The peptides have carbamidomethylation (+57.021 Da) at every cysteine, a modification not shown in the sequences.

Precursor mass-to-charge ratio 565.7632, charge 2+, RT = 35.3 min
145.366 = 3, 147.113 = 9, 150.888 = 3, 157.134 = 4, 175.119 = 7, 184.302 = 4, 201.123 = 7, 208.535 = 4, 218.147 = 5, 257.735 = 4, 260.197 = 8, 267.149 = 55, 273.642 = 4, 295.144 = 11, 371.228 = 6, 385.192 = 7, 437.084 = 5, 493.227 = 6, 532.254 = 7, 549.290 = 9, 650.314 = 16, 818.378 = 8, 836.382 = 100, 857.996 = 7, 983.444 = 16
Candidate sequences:
  FFGECTELK (confidence 0.99)
Modified residues: only the fixed ones; Formula: C51H75N11O16S; Calculated mass: 1129.5114 Da; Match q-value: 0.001
Ion assignments:
147.113 → y1
260.197 → y2
267.149 → a2
295.144 → b2
371.228 → y3-H2O
650.314 → y5
818.378 → y7-H2O
836.382 → y7
983.444 → y8

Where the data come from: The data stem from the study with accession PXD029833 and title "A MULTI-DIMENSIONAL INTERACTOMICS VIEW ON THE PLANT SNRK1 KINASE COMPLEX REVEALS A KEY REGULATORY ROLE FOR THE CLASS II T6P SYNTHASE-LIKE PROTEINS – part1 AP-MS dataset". The analysed material came from Arabidopsis thaliana. Proteins were proteolysed with trypsin.